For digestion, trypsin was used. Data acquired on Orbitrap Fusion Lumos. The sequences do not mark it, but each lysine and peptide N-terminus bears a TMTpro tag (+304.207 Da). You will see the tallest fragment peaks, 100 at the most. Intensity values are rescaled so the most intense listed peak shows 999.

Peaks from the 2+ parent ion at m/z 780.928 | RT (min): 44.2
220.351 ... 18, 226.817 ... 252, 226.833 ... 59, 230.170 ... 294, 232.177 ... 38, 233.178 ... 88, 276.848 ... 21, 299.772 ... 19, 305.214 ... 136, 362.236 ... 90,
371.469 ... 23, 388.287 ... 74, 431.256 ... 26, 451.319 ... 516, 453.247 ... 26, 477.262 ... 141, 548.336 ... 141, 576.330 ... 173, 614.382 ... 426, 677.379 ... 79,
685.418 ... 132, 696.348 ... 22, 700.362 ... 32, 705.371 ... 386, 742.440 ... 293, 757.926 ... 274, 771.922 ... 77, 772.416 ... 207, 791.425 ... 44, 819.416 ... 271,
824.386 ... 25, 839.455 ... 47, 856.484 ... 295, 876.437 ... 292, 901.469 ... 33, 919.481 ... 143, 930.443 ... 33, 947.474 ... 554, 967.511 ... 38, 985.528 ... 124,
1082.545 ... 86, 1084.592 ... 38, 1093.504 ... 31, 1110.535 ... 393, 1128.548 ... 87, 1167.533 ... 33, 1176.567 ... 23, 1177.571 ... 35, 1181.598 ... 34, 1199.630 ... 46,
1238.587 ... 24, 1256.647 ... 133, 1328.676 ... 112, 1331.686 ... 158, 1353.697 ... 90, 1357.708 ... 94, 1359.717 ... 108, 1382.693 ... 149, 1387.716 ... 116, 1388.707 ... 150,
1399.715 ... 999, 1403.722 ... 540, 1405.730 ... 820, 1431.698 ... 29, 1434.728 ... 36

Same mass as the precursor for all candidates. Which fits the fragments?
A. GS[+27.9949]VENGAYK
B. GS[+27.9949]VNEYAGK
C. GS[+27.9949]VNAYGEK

A. Matched ions (b and y): 16 for A, 10 for B and 8 for C.

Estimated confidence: 0.90
Peak identities: [(947.474, "b7"), (451.319, "y1"), (614.382, "y2"), (1110.535, "b8"), (705.371, "b4"), (856.484, "y5"), (742.440, "y4"), (876.437, "b6"), (819.416, "b5"), (772.416, "precursor-NH3 2+"), (576.330, "b3"), (919.481, "a7"), (477.262, "b2"), (548.336, "a3"), (305.214, "cleaved tag"), (685.418, "y3"), (985.528, "y6"), (362.236, "b1"), (1082.545, "a8"), (677.379, "a4"), (771.922, "precursor-H2O 2+"), (839.455, "y5-NH3"), (1199.630, "y8"), (791.425, "a5"), (1084.592, "y7"), (967.511, "y6-H2O"), (930.443, "b7-NH3"), (1093.504, "b8-NH3")]